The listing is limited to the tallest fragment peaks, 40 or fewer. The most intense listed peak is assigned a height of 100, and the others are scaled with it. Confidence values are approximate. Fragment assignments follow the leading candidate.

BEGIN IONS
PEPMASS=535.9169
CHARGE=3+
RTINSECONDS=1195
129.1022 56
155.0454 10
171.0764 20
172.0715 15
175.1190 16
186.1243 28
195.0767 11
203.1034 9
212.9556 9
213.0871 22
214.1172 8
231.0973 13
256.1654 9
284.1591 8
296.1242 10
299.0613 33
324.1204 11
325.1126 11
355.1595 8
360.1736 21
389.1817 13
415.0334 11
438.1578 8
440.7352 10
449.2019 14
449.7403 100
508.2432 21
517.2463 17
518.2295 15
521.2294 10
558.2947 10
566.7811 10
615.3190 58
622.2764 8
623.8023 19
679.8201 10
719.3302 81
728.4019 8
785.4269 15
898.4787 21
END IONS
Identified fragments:
* 175.1190 = y1 +R
* 521.2294 = y5
* 622.2764 = y6 +T
* 719.3302 = y7 +P
* 517.2463 = y10²⁺ +EGK
* 566.7811 = y11²⁺ +V
* 623.8023 = y12²⁺ +N
* 231.0973 = b2 +[Acetyl]-ST
* 508.2432 = y10-H2O²⁺
* 213.0871 = b2-H2O
* 203.1034 = a2
First choice: [Acetyl]-STENVEGKPTSSGDR [99%]
Modifications: acetylation on the N-terminus | Calculated monoisotopic mass: 1604.7278 Da | Mass error: +0.7 ppm | Intensity explained: 29% | Bond coverage: 8 of 14 | Protein: Anion exchange protein (SLC4A4, A0A3Q1LSH1) | Position in protein: 2-16 | Protein's organism: Bos taurus | Neutral mass: 1604.729 Da | Residues the ladder does not order: S1-T2, E6-K8, S11-D14

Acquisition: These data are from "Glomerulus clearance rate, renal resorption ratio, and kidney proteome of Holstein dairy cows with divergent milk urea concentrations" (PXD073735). Sample source (organism): Bos taurus. Conditions of this sample: strain: German Holstein; material: kidney cortex and medulla; medium: total mixed ration, 15% crude protein. Protein cleavage by trypsin. Spectrometer: Q Exactive HF.